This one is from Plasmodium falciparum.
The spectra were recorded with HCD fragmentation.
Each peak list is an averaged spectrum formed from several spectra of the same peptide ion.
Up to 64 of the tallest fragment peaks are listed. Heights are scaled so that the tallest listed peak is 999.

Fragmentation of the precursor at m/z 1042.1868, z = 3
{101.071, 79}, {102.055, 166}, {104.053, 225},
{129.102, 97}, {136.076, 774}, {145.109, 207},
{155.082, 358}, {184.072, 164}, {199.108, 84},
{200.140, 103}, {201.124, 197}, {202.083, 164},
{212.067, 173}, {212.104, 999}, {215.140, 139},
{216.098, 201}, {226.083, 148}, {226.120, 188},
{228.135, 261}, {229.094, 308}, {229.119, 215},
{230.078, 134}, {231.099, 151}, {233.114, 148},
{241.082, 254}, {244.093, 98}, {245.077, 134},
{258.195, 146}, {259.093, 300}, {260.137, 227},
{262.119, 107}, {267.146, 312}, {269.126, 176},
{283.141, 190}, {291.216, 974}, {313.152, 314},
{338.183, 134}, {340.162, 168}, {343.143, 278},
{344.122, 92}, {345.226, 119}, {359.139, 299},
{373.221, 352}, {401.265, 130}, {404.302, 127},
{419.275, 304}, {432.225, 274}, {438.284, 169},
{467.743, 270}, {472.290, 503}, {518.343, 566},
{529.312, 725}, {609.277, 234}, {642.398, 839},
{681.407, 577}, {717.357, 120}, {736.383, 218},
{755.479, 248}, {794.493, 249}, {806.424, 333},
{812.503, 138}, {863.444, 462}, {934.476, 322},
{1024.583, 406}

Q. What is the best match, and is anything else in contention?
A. (+144.10)-DIVGLLGC(+57.02)NNNNNNDSEITELYVQK(+144.10)
Posterior probability: 99%

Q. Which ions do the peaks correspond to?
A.
* 101.071 = Q immonium
* 102.055 = E immonium
* 136.076 = Y immonium
* 145.109 = tag ion
* 260.137 = b1
* 291.216 = y1
* 344.122 = internal NND
* 345.226 = a2
* 373.221 = b2
* 401.265 = y2-H2O
* 419.275 = y2
* 472.290 = b3
* 518.343 = y3
* 529.312 = b4
* 642.398 = b5
* 681.407 = y4
* 755.479 = b6
* 794.493 = y5
* 812.503 = b7
* 1024.583 = y7